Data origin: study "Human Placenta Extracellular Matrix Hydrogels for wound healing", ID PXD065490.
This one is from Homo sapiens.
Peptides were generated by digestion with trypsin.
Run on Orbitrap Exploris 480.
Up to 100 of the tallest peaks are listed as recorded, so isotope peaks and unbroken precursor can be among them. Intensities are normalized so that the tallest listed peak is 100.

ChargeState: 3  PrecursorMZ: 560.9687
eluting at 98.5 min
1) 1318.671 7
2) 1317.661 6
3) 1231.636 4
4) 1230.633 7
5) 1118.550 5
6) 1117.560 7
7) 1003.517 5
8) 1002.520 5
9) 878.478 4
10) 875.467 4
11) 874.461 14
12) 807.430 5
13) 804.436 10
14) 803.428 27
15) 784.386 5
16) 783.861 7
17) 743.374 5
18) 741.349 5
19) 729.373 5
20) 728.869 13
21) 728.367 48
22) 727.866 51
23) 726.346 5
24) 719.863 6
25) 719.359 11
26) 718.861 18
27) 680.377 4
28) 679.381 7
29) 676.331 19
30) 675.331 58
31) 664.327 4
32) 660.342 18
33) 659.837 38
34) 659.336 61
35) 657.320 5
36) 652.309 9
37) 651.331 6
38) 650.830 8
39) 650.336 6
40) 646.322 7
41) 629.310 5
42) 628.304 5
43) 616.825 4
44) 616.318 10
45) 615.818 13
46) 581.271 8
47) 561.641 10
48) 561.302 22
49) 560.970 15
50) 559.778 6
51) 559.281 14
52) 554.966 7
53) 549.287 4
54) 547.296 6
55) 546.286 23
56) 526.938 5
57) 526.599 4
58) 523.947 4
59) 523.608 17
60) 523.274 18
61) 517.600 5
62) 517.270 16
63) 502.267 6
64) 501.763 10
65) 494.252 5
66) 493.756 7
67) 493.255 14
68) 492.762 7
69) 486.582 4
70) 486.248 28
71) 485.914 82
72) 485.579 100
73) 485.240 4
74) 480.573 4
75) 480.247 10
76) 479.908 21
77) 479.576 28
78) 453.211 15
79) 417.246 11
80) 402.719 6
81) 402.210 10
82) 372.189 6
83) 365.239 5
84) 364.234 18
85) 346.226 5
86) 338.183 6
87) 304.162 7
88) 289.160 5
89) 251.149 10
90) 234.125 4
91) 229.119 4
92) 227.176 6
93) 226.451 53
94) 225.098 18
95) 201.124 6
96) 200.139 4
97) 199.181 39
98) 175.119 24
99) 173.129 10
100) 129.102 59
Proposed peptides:
1. LLHSLDQAKEELER (confidence 99%)
Modifications: none | Explained intensity: 77% | Bonds covered: 13 of 13 | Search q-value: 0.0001 | Source protein: Laminin subunit alpha-5 (LAMA5, O15230) | Location: 2443-2456 | Protein's organism: Homo sapiens
Fragment matches: 175.119: y_1, 304.162: y_2, 417.246: y_3, 546.286: y_4, 675.331: y_5, 803.428: y_6, 402.210: y_6 2+, 874.461: y_7, 1002.520: y_8, 501.763: y_8 2+, 1117.560: y_9, 559.281: y_9 2+, 1230.633: y_10, 615.818: y_10 2+, 1317.661: y_11, 659.336: y_11 2+, 727.866: y_12 2+, 485.579: y_12 3+, 523.274: y_13 3+, 227.176: b_2, 364.234: b_3, 679.381: b_6, 807.430: b_7, 878.478: b_8, 657.320: y_5-H2O, 492.762: y_8-H2O 2+, 493.255: y_8-NH3 2+, 650.336: y_11-H2O 2+, 650.830: y_11-NH3 2+, 718.861: y_12-H2O 2+, 346.226: b_3-H2O, 199.181: a_2, 554.966: p-H2O 3+, 560.970: p 3+, 173.129: internal-SL-CO, 200.139: internal-AK, 201.124: internal-SL, 225.098: internal-HS, 229.119: internal-LD, 251.149: internal-LH, 338.183: internal-LHS, 453.211: internal-HSLD, 365.239: b_3 isotope, 485.914: y_12 3+ isotope, 486.248: y_12 3+ 2nd isotope, 486.582: y_12 3+ 3rd isotope, 493.756: y_8-NH3 2+ isotope, 502.267: y_8 2+ isotope, 523.608: y_13 3+ isotope, 523.947: y_13 3+ 2nd isotope, 559.778: y_9 2+ isotope, 561.302: p 3+ isotope, 561.641: p 3+ 2nd isotope, 616.318: y_10 2+ isotope, 616.825: y_10 2+ 2nd isotope, 651.331: y_11-NH3 2+ isotope, 659.837: y_11 2+ isotope, 660.342: y_11 2+ 2nd isotope, 676.331: y_5 isotope, 719.359: y_12-H2O 2+ isotope, 719.863: y_12-H2O 2+ 2nd isotope, 728.367: y_12 2+ isotope, 728.869: y_12 2+ 2nd isotope, 729.373: y_12 2+ 3rd isotope, 804.436: y_6 isotope, 875.467: y_7 isotope, 1003.517: y_8 isotope, 1231.636: y_10 isotope, 1318.671: y_11 isotope